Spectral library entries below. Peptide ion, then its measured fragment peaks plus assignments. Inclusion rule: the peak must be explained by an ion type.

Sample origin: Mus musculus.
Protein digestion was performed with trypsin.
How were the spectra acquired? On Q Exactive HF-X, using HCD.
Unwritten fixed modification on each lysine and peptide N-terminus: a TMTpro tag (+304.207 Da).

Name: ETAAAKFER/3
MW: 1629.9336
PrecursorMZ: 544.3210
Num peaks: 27
112.09 12 R-NH3 immonium
120.08 21 F immonium
157.11 6 y1-H2O
158.09 14 y1-NH3
175.12 100 y1
304.16 6 y2
305.21 21 whole tag
406.26 7 a1
434.20 5 y3-NH3
434.26 19 b1
451.23 9 y3
517.30 6 b2-H2O
535.31 13 b2
548.83 6 y7 2+
575.39 4 internal AAK
590.87 30 b6 2+
599.35 14 y8 2+
606.34 21 b3
664.40 7 b7 2+
677.38 21 b4
728.92 7 b8 2+
748.42 10 b5
883.54 5 y4
954.57 7 y5
1025.61 9 y6
1096.65 9 y7
1197.69 18 y8
Match probability: 99%

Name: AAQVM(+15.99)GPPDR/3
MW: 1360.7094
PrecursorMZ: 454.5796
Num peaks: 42
112.09 4 R-NH3 immonium
155.08 9 internal GP
157.11 2 y1-H2O
158.09 5 y1-NH3
175.12 63 y1
177.07 5 internal M(+15.99)G-CO
185.09 2 internal PD-CO
200.10 4 internal AQ
205.06 5 internal M(+15.99)G
213.09 2 internal PD
242.63 13 y4 2+
247.11 2 internal VM(+15.99)
273.12 2 y2-NH3
290.15 4 y2
305.21 9 whole tag
310.14 3 internal PPD
312.66 13 y6-CH4SO 2+
344.66 2 y6 2+
348.26 6 a1
370.17 5 y3-NH3
376.25 50 b1
387.20 28 y3
419.30 6 a2
433.25 4 precursor-CH4SO 3+
447.29 69 b2
449.22 2 y8-H2O 2+
466.24 3 y4-H2O
467.23 10 y4-NH3
484.25 29 y4
523.26 2 y5-H2O
524.25 10 y5-NH3
541.27 94 y5
547.36 15 a3
558.32 2 b3-NH3
575.35 100 b3
624.31 57 y6-CH4SO
646.42 5 a4
657.39 7 b4-NH3
674.42 18 b4
688.31 19 y6
723.38 16 y7-CH4SO
787.38 4 y7
Match probability: 99%